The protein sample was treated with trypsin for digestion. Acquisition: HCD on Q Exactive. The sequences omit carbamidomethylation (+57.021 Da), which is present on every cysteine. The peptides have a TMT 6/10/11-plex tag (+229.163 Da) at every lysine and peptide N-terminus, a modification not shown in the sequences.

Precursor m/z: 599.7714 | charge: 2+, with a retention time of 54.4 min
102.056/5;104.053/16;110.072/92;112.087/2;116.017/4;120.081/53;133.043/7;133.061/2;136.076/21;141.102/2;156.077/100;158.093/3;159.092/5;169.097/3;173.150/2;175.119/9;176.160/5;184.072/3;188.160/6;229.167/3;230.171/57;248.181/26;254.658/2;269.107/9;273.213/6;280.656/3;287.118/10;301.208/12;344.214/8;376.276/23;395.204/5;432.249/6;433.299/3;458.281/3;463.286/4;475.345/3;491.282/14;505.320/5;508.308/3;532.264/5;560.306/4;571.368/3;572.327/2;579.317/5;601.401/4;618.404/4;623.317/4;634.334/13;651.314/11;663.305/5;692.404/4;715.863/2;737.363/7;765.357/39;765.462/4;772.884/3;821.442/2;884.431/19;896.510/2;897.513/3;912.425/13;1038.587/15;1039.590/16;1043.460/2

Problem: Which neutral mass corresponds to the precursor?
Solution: 1197.528 Da [(m/z − 1.00728) × 2].

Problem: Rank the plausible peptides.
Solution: GGFCNFMH
Est. probability: 0.98
Other candidates: -

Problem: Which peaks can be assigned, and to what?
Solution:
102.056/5 n/a;104.053/16 imm(M);110.072/92 imm(H);112.087/2 n/a;116.017/4 n/a;120.081/53 imm(F);133.043/7 imm(C(cam));133.061/2 n/a;136.076/21 n/a;141.102/2 n/a;156.077/100 y1;158.093/3 n/a;159.092/5 n/a;169.097/3 n/a;173.150/2 n/a;175.119/9 n/a;176.160/5 n/a;184.072/3 n/a;188.160/6 n/a;229.167/3 n/a;230.171/57 intact tag;248.181/26 n/a;254.658/2 n/a;269.107/9 y2-H2O;273.213/6 n/a;280.656/3 n/a;287.118/10 y2;301.208/12 n/a;344.214/8 b2;376.276/23 n/a;395.204/5 n/a;432.249/6 n/a;433.299/3 n/a;458.281/3 n/a;463.286/4 a3;475.345/3 n/a;491.282/14 b3;505.320/5 n/a;508.308/3 n/a;532.264/5 n/a;560.306/4 n/a;571.368/3 n/a;572.327/2 n/a;579.317/5 n/a;601.401/4 n/a;618.404/4 n/a;623.317/4 a4;634.334/13 n/a;651.314/11 b4;663.305/5 n/a;692.404/4 n/a;715.863/2 n/a;737.363/7 a5;765.357/39 b5;765.462/4 n/a;772.884/3 n/a;821.442/2 n/a;884.431/19 a6;896.510/2 n/a;897.513/3 n/a;912.425/13 b6;1038.587/15 n/a;1039.590/16 n/a;1043.460/2 b7

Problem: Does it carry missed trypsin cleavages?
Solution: No.

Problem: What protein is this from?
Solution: U2 small nuclear RNA auxiliary factor 1 (u2af1, I3KA44), residues 166 to 173.

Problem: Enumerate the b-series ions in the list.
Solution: b2, b3, b4, b5, b6 and b7.

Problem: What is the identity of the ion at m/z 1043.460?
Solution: m/z 1043.460 represents b7, namely the first 7 residues (GGFCNFM), charge 1+.